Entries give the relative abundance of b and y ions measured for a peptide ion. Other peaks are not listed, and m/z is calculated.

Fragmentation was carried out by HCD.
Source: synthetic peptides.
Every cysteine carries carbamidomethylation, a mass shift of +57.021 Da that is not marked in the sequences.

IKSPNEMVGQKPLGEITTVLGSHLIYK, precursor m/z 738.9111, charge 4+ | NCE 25
mz: 147.113 h: 44 assignment: y(1)
mz: 242.186 h: 427 assignment: b(2)
mz: 310.176 h: 96 assignment: y(2)
mz: 329.218 h: 143 assignment: b(3)
mz: 337.205 h: 12 assignment: y(5)²⁺
mz: 409.232 h: 35 assignment: y(7)²⁺
mz: 423.260 h: 34 assignment: y(3)
mz: 465.774 h: 106 assignment: y(8)²⁺
mz: 515.308 h: 51 assignment: y(9)²⁺
mz: 536.344 h: 30 assignment: y(4)
mz: 565.832 h: 51 assignment: y(10)²⁺
mz: 581.001 h: 30 assignment: y(16)³⁺
mz: 606.824 h: 50 assignment: b(11)²⁺
mz: 608.329 h: 22 assignment: b(17)³⁺
mz: 616.356 h: 29 assignment: y(11)²⁺
mz: 642.012 h: 22 assignment: b(18)³⁺
mz: 669.357 h: 146 assignment: b(6)
mz: 672.898 h: 16 assignment: y(12)²⁺
mz: 673.403 h: 39 assignment: y(5)
mz: 760.435 h: 60 assignment: y(6)
mz: 804.924 h: 83 assignment: b(15)²⁺
mz: 806.433 h: 50 assignment: b(23)³⁺
mz: 817.457 h: 379 assignment: y(7)
mz: 843.124 h: 21 assignment: y(23)³⁺
mz: 844.128 h: 48 assignment: b(24)³⁺
mz: 861.466 h: 72 assignment: b(16)²⁺
mz: 870.998 h: 176 assignment: y(16)²⁺
mz: 875.475 h: 297 assignment: y(24)³⁺
mz: 881.823 h: 59 assignment: b(25)³⁺
mz: 899.466 h: 112 assignment: b(8)
mz: 904.486 h: 1000 assignment: y(25)³⁺
mz: 911.990 h: 43 assignment: b(17)²⁺
mz: 930.541 h: 234 assignment: y(8)
mz: 935.046 h: 26 assignment: y(17)²⁺
mz: 936.177 h: 21 assignment: b(26)³⁺
mz: 947.184 h: 43 assignment: y(26)³⁺
mz: 962.514 h: 78 assignment: b(18)²⁺
mz: 1012.048 h: 99 assignment: b(19)²⁺
mz: 1027.586 h: 40 assignment: y(19)²⁺
mz: 1029.609 h: 47 assignment: y(9)
mz: 1068.590 h: 26 assignment: b(20)²⁺
mz: 1084.546 h: 44 assignment: b(10)
mz: 1130.657 h: 50 assignment: y(10)
mz: 1231.704 h: 24 assignment: y(11)

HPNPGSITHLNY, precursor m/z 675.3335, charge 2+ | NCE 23
mz: 182.081 h: 9 assignment: y(1)
mz: 235.119 h: 817 assignment: b(2)
mz: 296.124 h: 141 assignment: y(2)
mz: 349.162 h: 114 assignment: b(3)
mz: 409.208 h: 120 assignment: y(3)
mz: 471.233 h: 508 assignment: b(9)²⁺
mz: 501.256 h: 48 assignment: y(9)²⁺
mz: 527.775 h: 785 assignment: b(10)²⁺
mz: 546.267 h: 154 assignment: y(4)
mz: 558.278 h: 35 assignment: y(10)²⁺
mz: 584.797 h: 964 assignment: b(11)²⁺
mz: 590.268 h: 18 assignment: b(6)
mz: 606.804 h: 1000 assignment: y(11)²⁺
mz: 647.315 h: 149 assignment: y(5)
mz: 703.352 h: 90 assignment: b(7)
mz: 760.399 h: 31 assignment: y(6)
mz: 804.400 h: 144 assignment: b(8)
mz: 847.431 h: 19 assignment: y(7)
mz: 904.452 h: 42 assignment: y(8)
mz: 941.459 h: 166 assignment: b(9)
mz: 1001.505 h: 417 assignment: y(9)
mz: 1054.543 h: 102 assignment: b(10)
mz: 1115.548 h: 538 assignment: y(10)
mz: 1212.601 h: 156 assignment: y(11)

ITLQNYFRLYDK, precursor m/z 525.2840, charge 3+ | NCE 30
mz: 147.113 h: 129 assignment: y(1)
mz: 215.139 h: 287 assignment: b(2)
mz: 262.140 h: 112 assignment: y(2)
mz: 347.698 h: 5 assignment: y(5)²⁺
mz: 421.232 h: 12 assignment: y(6)²⁺
mz: 425.203 h: 45 assignment: y(3)
mz: 456.282 h: 3 assignment: b(4)
mz: 502.764 h: 23 assignment: y(7)²⁺
mz: 518.782 h: 5 assignment: b(8)²⁺
mz: 538.287 h: 28 assignment: y(4)
mz: 559.785 h: 148 assignment: y(8)²⁺
mz: 623.814 h: 386 assignment: y(9)²⁺
mz: 680.356 h: 932 assignment: y(10)²⁺
mz: 694.388 h: 36 assignment: y(5)
mz: 714.370 h: 13 assignment: b(11)²⁺
mz: 730.880 h: 1000 assignment: y(11)²⁺
mz: 841.457 h: 63 assignment: y(6)
mz: 1004.520 h: 47 assignment: y(7)
mz: 1036.557 h: 12 assignment: b(8)
mz: 1118.563 h: 139 assignment: y(8)
mz: 1246.621 h: 44 assignment: y(9)